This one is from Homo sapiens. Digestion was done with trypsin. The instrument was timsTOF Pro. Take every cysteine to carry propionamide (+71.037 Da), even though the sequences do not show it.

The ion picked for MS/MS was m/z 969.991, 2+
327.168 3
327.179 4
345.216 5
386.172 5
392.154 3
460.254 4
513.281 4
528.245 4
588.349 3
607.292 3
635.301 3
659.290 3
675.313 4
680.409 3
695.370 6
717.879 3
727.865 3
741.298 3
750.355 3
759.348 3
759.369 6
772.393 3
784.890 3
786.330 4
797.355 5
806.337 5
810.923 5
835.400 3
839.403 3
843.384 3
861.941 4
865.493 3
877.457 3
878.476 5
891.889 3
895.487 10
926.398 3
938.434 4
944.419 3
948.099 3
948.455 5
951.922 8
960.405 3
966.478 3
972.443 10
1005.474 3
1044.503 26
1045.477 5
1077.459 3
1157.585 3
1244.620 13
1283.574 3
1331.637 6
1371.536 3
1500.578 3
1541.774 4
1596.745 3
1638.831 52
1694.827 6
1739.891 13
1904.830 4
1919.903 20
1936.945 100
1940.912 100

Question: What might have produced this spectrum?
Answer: AQTPPISSLPTSPSDEVGR, almost certain

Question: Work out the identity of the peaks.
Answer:
327.168 internal QTP
460.254 y(4)
695.370 b(7)
759.369 y(7)
810.923 y(16)-H2O++
861.941 y(17)-NH3++
878.476 b(9)-NH3
895.487 b(9)
1044.503 y(10)
1157.585 y(11)
1244.620 y(12)
1331.637 y(13)
1541.774 y(15)
1638.831 y(16)
1739.891 y(17)

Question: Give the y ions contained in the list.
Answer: y4, y7, y10, y11, y12, y13, y15, y16 and y17.